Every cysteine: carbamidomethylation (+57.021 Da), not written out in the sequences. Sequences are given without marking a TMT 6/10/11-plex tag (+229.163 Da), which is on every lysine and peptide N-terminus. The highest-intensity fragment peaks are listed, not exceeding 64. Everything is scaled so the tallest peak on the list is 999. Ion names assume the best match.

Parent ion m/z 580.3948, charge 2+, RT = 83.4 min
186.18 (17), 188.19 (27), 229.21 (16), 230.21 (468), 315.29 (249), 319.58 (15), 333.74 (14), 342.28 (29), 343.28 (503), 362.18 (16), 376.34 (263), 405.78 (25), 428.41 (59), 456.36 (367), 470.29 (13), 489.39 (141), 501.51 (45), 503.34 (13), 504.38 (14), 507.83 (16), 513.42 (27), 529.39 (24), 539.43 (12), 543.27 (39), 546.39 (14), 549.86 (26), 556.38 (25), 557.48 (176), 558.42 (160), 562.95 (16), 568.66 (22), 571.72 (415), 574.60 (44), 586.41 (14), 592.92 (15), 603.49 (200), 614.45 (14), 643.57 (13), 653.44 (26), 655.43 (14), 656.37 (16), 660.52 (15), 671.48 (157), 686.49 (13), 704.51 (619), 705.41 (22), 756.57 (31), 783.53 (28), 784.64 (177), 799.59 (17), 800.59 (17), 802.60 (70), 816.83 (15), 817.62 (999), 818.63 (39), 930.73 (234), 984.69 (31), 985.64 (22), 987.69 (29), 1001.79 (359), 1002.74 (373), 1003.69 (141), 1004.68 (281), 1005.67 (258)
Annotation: y1 +K = 376.34; y2 +L = 489.39; y3 +G = 546.39; y4 +G = 603.49; y5 +T = 704.51; y6 +L = 817.62; b1 +I = 343.28; b2 +L = 456.36; b3 +T = 557.48; b4 +G = 614.45; b5 +G = 671.48; b6 +L = 784.64; b5-H2O = 653.44; a1 = 315.29; a2 = 428.41; a6 = 756.57; precursor-H2O++ = 571.72; y5 iso1 = 705.41; y6 iso1 = 818.63
Proposed sequence: ILTGGLK
Estimated probability: 0.45
Could also be: ILTGLGK (confidence 0.30)
Precursor neutral mass: 1158.775 Da

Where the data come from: Sample organism: Homo sapiens. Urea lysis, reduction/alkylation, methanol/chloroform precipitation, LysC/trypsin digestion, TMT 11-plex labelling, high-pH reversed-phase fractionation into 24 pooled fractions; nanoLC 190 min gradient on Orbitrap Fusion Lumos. Experimental condition: run type: fraction series; strain: Jurkat; material: cells; health: T-cell acute lymphoblastic leukemia cell line; time: 4 hours; tmt channels: vehicle (DMSO) x3, ALV1 1 µM, ALV2 1 µM; fraction: 11. Enzyme: trypsin. Mass spectrometer Orbitrap Fusion Lumos, fragmentation CID. Fragment tolerance: 0.5 m/z.